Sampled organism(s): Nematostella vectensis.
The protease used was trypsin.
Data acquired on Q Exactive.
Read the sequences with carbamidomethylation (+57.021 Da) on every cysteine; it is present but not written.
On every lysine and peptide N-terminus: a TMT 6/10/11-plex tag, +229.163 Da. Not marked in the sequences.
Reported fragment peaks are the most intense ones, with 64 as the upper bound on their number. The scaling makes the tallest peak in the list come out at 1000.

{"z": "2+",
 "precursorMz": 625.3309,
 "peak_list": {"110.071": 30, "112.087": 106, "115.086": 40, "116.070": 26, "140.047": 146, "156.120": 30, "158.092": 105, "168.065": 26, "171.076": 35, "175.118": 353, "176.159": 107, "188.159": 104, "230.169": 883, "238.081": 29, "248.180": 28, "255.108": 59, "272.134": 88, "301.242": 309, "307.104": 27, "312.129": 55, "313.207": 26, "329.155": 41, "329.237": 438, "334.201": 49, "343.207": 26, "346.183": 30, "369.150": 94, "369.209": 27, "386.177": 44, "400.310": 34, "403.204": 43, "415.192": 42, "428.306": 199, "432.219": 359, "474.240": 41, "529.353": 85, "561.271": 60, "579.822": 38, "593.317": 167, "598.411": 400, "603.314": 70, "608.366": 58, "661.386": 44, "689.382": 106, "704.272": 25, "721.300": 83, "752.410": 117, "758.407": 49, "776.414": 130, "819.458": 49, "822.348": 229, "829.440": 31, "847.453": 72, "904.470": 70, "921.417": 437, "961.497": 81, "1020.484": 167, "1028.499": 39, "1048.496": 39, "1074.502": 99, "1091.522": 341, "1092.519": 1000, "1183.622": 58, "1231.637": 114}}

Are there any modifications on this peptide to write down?
No.

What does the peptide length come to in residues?
It has 10 residues.

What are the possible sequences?
VVTCSAGGNR, probability 0.99

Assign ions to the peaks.
- y1, 175.118
- y3, 346.183
- y4, 403.204
- y5, 474.240
- y6, 561.271
- y7, 721.300
- y8, 822.348
- y9, 921.417
- b1, 329.237
- b2, 428.306
- b3, 529.353
- b4, 689.382
- b5, 776.414
- b6, 847.453
- b7, 904.470
- b8, 961.497
- y1-17, 158.092
- y2-17, 272.134
- y3-17, 329.155
- y4-17, 386.177
- y7-17, 704.272
- b5-18, 758.407
- b6-18, 829.440
- a1, 301.242
- a2, 400.310
- a4, 661.386
- a6, 819.458
- Imm-R-17, 112.087
- tag ion, 230.169

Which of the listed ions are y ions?
y1, y3, y4, y5, y6, y7, y8 and y9.

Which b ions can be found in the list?
b1, b2, b3, b4, b5, b6, b7 and b8.